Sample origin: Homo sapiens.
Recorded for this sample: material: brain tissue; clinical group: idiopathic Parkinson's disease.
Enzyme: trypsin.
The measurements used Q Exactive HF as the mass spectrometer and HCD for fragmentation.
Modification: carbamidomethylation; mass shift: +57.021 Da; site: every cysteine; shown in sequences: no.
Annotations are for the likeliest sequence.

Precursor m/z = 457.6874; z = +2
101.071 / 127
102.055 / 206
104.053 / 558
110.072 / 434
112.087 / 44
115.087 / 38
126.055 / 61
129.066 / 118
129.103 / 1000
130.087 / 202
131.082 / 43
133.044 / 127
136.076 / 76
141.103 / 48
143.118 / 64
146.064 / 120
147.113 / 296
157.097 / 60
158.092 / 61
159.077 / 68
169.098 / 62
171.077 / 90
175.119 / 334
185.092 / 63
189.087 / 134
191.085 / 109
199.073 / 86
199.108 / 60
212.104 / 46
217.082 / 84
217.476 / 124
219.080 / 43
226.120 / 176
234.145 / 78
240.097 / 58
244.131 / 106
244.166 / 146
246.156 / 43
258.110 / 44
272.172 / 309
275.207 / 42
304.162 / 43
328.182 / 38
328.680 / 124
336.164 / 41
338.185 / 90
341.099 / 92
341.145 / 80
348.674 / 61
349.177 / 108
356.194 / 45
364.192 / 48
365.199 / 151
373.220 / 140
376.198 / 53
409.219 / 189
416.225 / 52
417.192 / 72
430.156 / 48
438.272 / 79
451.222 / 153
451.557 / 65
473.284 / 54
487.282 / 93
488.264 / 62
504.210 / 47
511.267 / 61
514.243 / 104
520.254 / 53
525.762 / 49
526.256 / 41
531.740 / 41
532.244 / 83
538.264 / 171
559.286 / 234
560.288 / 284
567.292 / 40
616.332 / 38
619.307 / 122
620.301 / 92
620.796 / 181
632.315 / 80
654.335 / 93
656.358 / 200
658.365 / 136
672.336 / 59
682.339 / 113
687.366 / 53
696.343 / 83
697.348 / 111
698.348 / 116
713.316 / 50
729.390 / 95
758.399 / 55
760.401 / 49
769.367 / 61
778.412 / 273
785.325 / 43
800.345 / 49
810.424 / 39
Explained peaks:
* 175.119 = y1
* 338.185 = y2
* 409.219 = y3
* 538.264 = y4
* 785.325 = y6
* 217.082 = b2
* 158.092 = y1-NH3
* 520.254 = y4-H2O
* 199.073 = b2-H2O
* 102.055 = a1
* 189.087 = a2
* 112.087 = immonium R-NH3
* 133.044 = immonium C(cam)
* 136.076 = immonium Y
Best candidate: ESCEAYR, 90%
Molecular formula: C36H55N11O15S | Monoisotopic mass: 913.3600 Da | Matched intensity: 15% | Bond coverage: 6 of 6 | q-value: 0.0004 | Protein: Contactin-associated protein 1 (CNTNAP1, P78357) | Location: 583-589 | Species: Homo sapiens | Residues the ladder does not order: none